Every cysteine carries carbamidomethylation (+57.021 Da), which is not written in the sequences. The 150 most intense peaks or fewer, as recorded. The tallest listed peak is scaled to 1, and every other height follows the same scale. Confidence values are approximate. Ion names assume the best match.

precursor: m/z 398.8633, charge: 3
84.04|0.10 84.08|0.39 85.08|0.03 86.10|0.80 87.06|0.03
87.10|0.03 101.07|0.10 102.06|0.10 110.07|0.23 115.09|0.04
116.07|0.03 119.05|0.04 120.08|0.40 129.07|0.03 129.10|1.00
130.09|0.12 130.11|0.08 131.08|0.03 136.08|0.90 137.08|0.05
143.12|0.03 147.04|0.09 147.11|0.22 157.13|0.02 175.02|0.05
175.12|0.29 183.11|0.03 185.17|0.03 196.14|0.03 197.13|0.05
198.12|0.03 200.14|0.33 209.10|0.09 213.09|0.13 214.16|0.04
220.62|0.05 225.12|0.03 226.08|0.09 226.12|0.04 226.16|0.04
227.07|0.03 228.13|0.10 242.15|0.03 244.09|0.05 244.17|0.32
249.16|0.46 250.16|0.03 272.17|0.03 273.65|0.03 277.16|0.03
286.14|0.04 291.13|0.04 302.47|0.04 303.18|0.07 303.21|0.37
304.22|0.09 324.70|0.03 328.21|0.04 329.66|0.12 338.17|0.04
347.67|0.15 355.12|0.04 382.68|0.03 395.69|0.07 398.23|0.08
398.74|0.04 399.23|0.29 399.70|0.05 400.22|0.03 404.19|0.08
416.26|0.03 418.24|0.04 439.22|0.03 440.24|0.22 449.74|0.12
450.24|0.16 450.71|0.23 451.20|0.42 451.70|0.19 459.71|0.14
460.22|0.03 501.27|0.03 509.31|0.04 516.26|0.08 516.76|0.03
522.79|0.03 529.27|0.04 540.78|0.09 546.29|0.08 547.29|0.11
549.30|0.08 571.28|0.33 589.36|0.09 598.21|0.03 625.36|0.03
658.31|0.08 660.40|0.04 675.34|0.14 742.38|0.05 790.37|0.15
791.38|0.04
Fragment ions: y1 at 175.12, y2 at 303.21, y3 at 418.24, y4 at 547.29, y5 at 675.34, y5(2+) at 338.17, y6 at 790.37, y6(2+) at 395.69, y7(2+) at 459.71, y8(2+) at 516.26, b2 at 277.16, y4-18 at 529.27, y5-17 at 658.31, y5-17(2+) at 329.66, y7-18(2+) at 450.71, y7-17(2+) at 451.20, a2 at 249.16, int(IQ-28) at 214.16, int(IQ) at 242.15, int(QD) at 244.09, imm(E-18) at 84.04, imm(K-17) at 84.08, imm(L/I) at 86.10, imm(Q) at 101.07, imm(E) at 102.06, imm(Y) at 136.08, imm(K-17) M+1 at 85.08, imm(L/I) M+1 at 87.10, imm(Y) M+1 at 137.08, a2 M+1 at 250.16, y2 M+1 at 304.22, y7-17(2+) M+1 at 451.70, y7(2+) M+1 at 460.22, y8(2+) M+1 at 516.76, y6 M+1 at 791.38
Proposed peptide: YIQDQEDKR (0.99)
Mods: none; Elemental formula: C50H79N15O19; Matched intensity: 48%; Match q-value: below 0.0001; Order not fixed by the main ion series: none

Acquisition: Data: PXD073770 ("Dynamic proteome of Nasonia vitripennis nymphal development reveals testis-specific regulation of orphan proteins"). The sample originates from Nasonia vitripennis. The proteins underwent trypsin digestion. Measurements were performed with Q Exactive HF as the instrument.